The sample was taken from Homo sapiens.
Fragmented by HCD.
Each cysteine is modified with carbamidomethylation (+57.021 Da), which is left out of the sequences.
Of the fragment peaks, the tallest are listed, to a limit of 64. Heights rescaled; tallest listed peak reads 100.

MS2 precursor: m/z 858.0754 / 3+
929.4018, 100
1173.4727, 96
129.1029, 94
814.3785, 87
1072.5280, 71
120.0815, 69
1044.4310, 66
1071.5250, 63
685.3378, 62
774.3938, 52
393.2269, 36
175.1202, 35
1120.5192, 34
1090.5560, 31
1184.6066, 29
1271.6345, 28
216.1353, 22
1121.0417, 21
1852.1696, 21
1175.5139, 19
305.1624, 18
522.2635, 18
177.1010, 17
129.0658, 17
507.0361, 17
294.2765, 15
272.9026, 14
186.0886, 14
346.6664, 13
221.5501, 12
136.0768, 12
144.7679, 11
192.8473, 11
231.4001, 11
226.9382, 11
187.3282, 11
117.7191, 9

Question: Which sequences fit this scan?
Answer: GAGFGIDRPAELSKEDDEYEAFR
Posterior probability: 0.99

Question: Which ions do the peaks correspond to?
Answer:
120.0815  imm F
129.0658  b2
136.0768  imm Y
175.1202  y1
186.0886  b3
216.1353  int SK
305.1624  y2-17
393.2269  y3
522.2635  y4
685.3378  y5
774.3938  b8
814.3785  y6
929.4018  y7
1044.4310  y8
1071.5250  b11
1072.5280  b11 isotope
1120.5192  y19^2+
1173.4727  y9
1184.6066  b12
1271.6345  b13

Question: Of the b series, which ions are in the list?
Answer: b2, b3, b8, b11, b12 and b13.

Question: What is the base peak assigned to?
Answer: The ion at m/z 929.4018 is y7, corresponding to the last 7 residues (DEYEAFR), charge 1+.

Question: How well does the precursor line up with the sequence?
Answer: Computed m/z 858.0699, giving +6.5 ppm error.

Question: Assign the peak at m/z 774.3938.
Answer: The ion observed at m/z 774.3938 is b8. It represents the first 8 residues (GAGFGIDR), charge 1+.